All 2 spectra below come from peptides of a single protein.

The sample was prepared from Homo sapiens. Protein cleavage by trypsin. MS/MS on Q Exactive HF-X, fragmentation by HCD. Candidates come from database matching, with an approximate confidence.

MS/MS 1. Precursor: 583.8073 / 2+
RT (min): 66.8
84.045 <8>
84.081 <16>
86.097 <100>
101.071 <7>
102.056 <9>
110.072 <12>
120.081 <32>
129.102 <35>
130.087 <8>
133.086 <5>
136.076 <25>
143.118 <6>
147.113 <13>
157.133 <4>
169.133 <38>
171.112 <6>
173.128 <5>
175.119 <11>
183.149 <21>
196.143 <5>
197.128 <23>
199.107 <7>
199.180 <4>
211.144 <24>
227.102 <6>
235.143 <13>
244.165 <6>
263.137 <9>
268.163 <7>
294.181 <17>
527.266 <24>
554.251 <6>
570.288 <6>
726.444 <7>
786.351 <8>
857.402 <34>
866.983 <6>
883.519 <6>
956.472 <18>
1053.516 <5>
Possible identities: {"LPVATDFEFK": "99%"}
Fragment matches:
* 86.097 = Imm-L/I
* 169.133 = int PV-CO
* 129.102 = y1-H2O
* 857.402 = y7
* 120.081 = Imm-F
* 527.266 = y9++
* 211.144 = b2
* 197.128 = int PV
* 183.149 = a2
* 956.472 = y8
* 294.181 = y2
* 84.081 = Imm-K-NH3
* 147.113 = y1
* 102.056 = Imm-E
* 130.087 = y1-NH3
* 84.045 = Imm-E-H2O
* 268.163 = int PVA
* 143.118 = int VA-CO
* 171.112 = int VA
* 570.288 = y4
* 1053.516 = y9

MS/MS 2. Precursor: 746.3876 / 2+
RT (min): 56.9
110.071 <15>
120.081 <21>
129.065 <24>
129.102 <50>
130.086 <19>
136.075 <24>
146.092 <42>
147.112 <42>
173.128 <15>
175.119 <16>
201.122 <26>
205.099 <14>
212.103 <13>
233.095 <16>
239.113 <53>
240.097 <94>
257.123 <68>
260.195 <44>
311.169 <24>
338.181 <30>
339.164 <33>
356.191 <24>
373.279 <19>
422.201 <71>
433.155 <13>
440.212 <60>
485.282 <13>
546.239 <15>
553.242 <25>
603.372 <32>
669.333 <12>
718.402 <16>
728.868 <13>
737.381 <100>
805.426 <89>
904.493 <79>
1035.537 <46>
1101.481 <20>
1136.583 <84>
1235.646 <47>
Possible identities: {"QQVTMVSDTEILK": "99%"}
Fragment matches:
* 737.381 = p-H2O++
* 240.097 = b2-NH3
* 805.426 = y7
* 1136.583 = y10
* 904.493 = y8
* 257.123 = b2
* 440.212 = b4-NH3
* 239.113 = b2-H2O
* 129.102 = y1-H2O
* 1235.646 = y11
* 1035.537 = y9
* 260.195 = y2
* 147.112 = y1
* 339.164 = b3-NH3
* 603.372 = y5
* 338.181 = b3-H2O
* 201.122 = int VT
* 356.191 = b3
* 1101.481 = b10-H2O
* 130.086 = y1-NH3
* 373.279 = y3
* 233.095 = int TM
* 718.402 = y6
* 173.128 = int VT-CO
* 205.099 = int TM-CO
* 433.155 = int SDTE
* 669.333 = b6-H2O

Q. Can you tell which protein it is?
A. Constitutive coactivator of peroxisome proliferator-activated receptor gamma (FAM120B, Q96EK7).

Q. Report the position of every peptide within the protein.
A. LPVATDFEFK (532-541), QQVTMVSDTEILK (566-578).

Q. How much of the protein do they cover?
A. 23 out of 910 residues (3%).